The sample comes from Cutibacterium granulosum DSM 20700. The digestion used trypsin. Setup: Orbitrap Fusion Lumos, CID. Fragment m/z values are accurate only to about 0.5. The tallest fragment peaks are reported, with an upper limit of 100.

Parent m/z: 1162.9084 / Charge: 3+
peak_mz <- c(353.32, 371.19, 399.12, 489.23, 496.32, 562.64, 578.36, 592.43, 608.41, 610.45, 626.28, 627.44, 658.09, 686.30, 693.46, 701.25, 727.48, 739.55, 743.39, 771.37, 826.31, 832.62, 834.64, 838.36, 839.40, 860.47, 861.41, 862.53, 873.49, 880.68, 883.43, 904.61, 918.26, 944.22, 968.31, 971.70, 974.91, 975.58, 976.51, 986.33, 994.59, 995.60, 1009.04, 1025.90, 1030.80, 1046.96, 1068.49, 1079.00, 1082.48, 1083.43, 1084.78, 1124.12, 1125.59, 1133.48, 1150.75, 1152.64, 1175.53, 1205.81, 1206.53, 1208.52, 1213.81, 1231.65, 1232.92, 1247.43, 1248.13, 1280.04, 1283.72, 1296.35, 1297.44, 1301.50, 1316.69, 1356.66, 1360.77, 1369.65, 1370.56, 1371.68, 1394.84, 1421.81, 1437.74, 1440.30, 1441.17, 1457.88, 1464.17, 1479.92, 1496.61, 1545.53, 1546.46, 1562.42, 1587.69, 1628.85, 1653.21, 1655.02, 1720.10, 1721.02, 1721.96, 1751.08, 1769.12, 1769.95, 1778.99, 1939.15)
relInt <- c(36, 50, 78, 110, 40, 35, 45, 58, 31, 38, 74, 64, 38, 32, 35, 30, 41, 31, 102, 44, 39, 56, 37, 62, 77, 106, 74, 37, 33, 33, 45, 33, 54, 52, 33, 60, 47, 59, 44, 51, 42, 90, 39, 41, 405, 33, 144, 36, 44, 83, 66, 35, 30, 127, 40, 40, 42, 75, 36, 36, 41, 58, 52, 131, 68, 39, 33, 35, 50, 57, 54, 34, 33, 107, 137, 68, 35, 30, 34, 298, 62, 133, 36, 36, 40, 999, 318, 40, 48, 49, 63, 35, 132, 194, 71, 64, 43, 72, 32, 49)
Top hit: GVEIPNPSTVDITDDVDPDLISAEGVVIHPGC[+57.0215]R
Confidence: very likely, 90%
Modified residues: carbamidomethylation on C32
Elemental formula: C149H240N40O54S
Theoretical neutral mass: 3485.6984 Da
Explained intensity: 14%
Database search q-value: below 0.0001
Residues the ladder does not order: G1-I4, P7-I12, D14-D17, P18-L20, I21-V26, P30-R33
Peak annotations: 399.12 [b4], 489.23 [y4], 496.32 [b5], 610.45 [b6], 626.28 [y5], 739.55 [y6], 838.36 [y7], 860.47 [y16(2+)], 1082.48 [y20(2+)], 1133.48 [y21(2+)], 1247.43 [y23(2+) or b24(2+)], 1394.84 [y13], 1720.10 [y16]